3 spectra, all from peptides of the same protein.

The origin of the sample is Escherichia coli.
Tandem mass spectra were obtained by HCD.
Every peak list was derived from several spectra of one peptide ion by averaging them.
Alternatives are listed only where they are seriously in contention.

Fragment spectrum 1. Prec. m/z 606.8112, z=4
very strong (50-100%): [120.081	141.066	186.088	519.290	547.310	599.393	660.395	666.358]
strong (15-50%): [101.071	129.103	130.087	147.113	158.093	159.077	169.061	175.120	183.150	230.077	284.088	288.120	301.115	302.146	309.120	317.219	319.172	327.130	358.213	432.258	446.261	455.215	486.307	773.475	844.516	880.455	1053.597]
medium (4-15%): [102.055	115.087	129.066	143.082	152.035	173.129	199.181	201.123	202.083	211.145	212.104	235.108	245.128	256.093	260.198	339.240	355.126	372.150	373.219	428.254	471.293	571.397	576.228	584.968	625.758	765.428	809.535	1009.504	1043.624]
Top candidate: ANDAAGDGTTTATVLAQAIITEGLK plus a sodium ion in place of a proton (+21.982 Da), site not determined 99%
Labelled peaks: 547.310 -> y5; 660.395 -> y6; 186.088 -> b2; 169.061 -> b2-17; 301.115 -> b3; 147.113 -> y1; 284.088 -> b3-17; 317.219 -> y3; 129.103 -> y1-18; 130.087 -> y1-17; 844.516 -> y8; 158.093 -> a2; 773.475 -> y7; 288.120 -> int(TEG); 101.071 -> imm(Q); 446.261 -> y4; 355.126 -> b4-17; 260.198 -> y2; 102.055 -> imm(E); 428.254 -> y4-18; 372.150 -> b4

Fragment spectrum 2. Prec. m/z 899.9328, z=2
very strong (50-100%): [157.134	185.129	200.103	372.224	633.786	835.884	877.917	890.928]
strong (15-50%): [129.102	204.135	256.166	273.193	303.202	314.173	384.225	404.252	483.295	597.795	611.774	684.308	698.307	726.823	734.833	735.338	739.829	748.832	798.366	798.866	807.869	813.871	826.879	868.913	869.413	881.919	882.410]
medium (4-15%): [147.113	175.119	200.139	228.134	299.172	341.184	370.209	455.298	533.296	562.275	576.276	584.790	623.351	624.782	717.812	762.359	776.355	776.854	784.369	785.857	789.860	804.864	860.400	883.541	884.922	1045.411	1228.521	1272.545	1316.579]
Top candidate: AIAQVGTISANSDETVGK plus a potassium ion in place of a proton (+37.956 Da), site not determined 99%
Labelled peaks: 185.129 -> b2; 157.134 -> a2; 890.928 -> prec-18(2+); 204.135 -> y2; 384.225 -> b4; 256.166 -> b3; 129.102 -> y1-18; 807.869 -> y16(2+); 798.866 -> y16-18(2+); 303.202 -> y3; 404.252 -> y4; 483.295 -> b5; 147.113 -> y1; 533.296 -> y5; 1316.579 -> y13; 299.172 -> int(AQV); 623.351 -> b7-18; 455.298 -> a5; 1045.411 -> y10

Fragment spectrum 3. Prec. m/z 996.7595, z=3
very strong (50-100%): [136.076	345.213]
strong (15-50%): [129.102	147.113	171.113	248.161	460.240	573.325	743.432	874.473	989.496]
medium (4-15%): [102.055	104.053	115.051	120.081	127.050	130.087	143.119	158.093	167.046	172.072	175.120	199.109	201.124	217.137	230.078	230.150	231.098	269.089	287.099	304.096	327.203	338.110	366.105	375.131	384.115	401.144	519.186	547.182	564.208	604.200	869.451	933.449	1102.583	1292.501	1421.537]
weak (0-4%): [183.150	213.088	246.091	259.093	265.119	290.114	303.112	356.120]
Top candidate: GGDGNYGYNAATEEYGNMIDMGILDPTK and a sodium ion in place of a proton (+21.982 Da), position not fixed by the fragments 99%
Labelled peaks: 345.213 -> y3; 136.076 -> imm(Y); 460.240 -> y4; 989.496 -> y9; 147.113 -> y1; 248.161 -> y2; 743.432 -> y7; 129.102 -> y1-18; 573.325 -> y5; 874.473 -> y8; 171.113 -> int(GI); 1102.583 -> y10; 384.115 -> b5-17; 199.109 -> int(PT); 130.087 -> y1-17; 327.203 -> y3-18; 172.072 -> int(GN); 1421.537 -> b14; 304.096 -> int(DMG); 230.078 -> b3; 102.055 -> imm(E); 115.051 -> b2; 564.208 -> b6; 287.099 -> b4; 547.182 -> b6-17; 231.098 -> int(TE); 104.053 -> imm(M); 143.119 -> int(GI-28); 604.200 -> b7-17; 269.089 -> b4-18; 401.144 -> b5; 230.150 -> y2-18; 303.112 -> int(GNM); 246.091 -> int(NM); 213.088 -> int(DP)

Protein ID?
Chaperonin GroEL (groEL, P0A6F5).

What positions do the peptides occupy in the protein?
ANDAAGDGTTTATVLAQAIITEGLK (81-105), AIAQVGTISANSDETVGK (143-160), GGDGNYGYNAATEEYGNMIDMGILDPTK (471-498).

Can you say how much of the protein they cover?
13%, that is 71 of 548 residues.